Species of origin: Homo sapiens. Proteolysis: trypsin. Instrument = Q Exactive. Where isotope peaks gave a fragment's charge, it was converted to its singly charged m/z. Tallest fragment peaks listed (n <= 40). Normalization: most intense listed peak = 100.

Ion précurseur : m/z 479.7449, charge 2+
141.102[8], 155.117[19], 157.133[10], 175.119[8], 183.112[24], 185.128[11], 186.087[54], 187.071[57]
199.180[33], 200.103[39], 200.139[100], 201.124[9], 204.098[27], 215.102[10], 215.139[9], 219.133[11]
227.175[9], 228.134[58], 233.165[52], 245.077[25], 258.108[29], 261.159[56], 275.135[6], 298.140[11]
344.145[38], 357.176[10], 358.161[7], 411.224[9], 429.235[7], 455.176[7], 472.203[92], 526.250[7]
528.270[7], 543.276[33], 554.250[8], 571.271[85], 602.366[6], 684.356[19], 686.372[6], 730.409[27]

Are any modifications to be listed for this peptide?
Nope.

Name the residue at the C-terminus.
G, glycine.

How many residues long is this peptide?
Peptide length = 9 residues.

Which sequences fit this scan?
NIEDVIAQG
Reliability: 99%

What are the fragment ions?
- 157.13: int. IA-CO
- 185.13: int. IA
- 186.09: y2-H2O
- 187.07: y2-NH3
- 200.10: int. AQ
- 200.14: a2
- 204.10: y2
- 215.10: int. DV
- 228.13: b2
- 245.08: int. ED
- 258.11: y3-NH3
- 275.14: y3
- 344.15: int. EDV
- 357.18: b3
- 358.16: int. IED
- 455.18: b4-NH3
- 472.20: b4
- 543.28: a5
- 554.25: b5-NH3
- 571.27: b5
- 684.36: b6

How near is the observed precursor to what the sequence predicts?
That is an error of -1.5 ppm, since the calculated m/z is 479.7456.